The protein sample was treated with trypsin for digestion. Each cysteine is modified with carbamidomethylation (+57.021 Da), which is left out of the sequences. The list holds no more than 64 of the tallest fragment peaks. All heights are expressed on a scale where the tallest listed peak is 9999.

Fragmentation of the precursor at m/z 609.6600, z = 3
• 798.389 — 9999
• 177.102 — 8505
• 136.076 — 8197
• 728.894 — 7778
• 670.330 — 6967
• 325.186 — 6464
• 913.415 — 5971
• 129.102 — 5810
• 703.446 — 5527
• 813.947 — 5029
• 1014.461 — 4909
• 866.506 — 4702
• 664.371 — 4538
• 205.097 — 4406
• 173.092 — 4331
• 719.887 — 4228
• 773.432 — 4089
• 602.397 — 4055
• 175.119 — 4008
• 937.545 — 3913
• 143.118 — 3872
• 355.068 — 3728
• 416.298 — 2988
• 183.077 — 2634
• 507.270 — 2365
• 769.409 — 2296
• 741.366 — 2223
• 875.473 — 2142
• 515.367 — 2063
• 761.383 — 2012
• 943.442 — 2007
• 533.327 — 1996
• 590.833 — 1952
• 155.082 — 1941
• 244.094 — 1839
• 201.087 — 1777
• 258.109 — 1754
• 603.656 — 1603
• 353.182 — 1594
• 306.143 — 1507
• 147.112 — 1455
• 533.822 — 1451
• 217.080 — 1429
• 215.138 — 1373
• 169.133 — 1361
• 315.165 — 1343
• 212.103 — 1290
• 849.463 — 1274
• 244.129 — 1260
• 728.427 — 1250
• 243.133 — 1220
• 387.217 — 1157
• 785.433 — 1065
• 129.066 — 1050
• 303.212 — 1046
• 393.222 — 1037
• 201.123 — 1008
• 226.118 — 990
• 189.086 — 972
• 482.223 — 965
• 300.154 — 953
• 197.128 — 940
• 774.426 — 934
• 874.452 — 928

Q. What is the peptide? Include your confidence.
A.
- EAGIEFDKAYTSVLKR [very high]

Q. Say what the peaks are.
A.
mz,ion
175.119,y1
303.212,y2
416.298,y3
515.367,y4
602.397,y5
703.446,y6
866.506,y7
937.545,y8
533.327,y9^2+
590.833,y10^2+
664.371,y11^2+
728.894,y12^2+
785.433,y13^2+
813.947,y14^2+
849.463,y15^2+
201.087,b2
258.109,b3
719.887,y12-H2O^2+
183.077,b2-H2O
353.182,b4-H2O
482.223,b5-H2O
943.442,b9-H2O
173.092,a2
603.656,precursor-H2O^3+
129.066,internal AG
189.086,internal TS
215.138,internal IE-CO
243.133,internal IE
244.129,internal DK
300.154,internal GIE
315.165,internal DKA
136.076,Imm-Y

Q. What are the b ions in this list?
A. b2 and b3.

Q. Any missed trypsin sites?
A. Missed sites: 2, after K8 and K15.